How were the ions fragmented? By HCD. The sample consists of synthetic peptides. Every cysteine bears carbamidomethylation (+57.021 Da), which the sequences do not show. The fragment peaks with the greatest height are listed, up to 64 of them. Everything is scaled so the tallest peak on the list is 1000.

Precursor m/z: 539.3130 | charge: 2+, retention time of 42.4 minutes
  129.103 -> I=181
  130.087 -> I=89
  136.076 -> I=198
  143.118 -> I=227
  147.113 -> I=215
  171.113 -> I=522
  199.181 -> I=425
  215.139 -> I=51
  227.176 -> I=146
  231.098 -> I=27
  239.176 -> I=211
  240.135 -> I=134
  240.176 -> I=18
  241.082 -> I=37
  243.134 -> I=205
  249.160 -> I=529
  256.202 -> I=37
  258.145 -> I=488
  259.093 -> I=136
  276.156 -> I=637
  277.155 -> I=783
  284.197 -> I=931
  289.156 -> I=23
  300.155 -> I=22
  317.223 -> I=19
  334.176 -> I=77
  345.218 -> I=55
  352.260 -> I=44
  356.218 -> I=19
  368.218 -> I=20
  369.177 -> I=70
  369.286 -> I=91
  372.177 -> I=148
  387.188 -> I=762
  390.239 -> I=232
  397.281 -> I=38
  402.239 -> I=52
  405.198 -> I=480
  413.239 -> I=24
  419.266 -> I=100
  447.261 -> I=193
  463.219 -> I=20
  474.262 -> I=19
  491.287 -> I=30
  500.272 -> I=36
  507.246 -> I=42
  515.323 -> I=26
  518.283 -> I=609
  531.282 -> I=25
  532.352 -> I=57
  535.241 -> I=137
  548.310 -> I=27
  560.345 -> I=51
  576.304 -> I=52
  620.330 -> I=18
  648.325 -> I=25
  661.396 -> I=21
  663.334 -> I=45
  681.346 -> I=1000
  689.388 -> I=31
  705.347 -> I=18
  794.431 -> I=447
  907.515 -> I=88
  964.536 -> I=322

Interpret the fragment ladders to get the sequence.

The precursor's neutral mass is 1076.611 Da, given m/z 539.3130 and charge 2+.

For the y series, read from the C-terminus and start from water plus a proton (19.018):
y1 147.113: +128.095 = K
y2 276.156: +129.043 = E
y3 405.198: +129.042 = E
y4 518.283: +113.085 = L/I
y5 681.346: +163.063 = Y
y6 794.431: +113.085 = L/I
y7 907.515: +113.084 = L/I
y8 964.536: +57.021 = G
End of the y ladder to MH+: 113.08 = L/I

b ions, from the N-terminus, starting at a proton (1.007):
b2 171.113: +170.106 = possibly A + V, or G + L/I
b3 284.197: +113.084 = L/I
b4 397.281: +113.084 = L/I
b5 560.345: +163.064 = Y

The spectrum matches LGLIYLEEK, whose calculated mass is 1076.612 Da. The steps do not tell L from I, so the letters chosen there are not shown by the ladders.

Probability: 0.99
Marked peaks: 129.103 = y1-H2O; 130.087 = y1-NH3; 136.076 = imm Y; 143.118 = a2; 147.113 = y1; 171.113 = b2; 199.181 = int LI-CO; 215.139 = int LE-CO; 227.176 = int LI; 231.098 = int EE-CO; 241.082 = int EE-H2O; 243.134 = int LE; 249.160 = int IY-CO; 256.202 = a3; 258.145 = y2-H2O; 259.093 = int EE; 276.156 = y2; 277.155 = int IY; 284.197 = b3; 369.286 = a4; 372.177 = int LEE; 387.188 = y3-H2O; 390.239 = int LIY; 397.281 = b4; 405.198 = y3; 447.261 = int GLIY; 474.262 = y8-NH3++; 500.272 = y4-H2O; 518.283 = y4; 532.352 = a5; 535.241 = int YLEE; 560.345 = b5; 663.334 = y5-H2O; 681.346 = y5; 794.431 = y6; 907.515 = y7; 964.536 = y8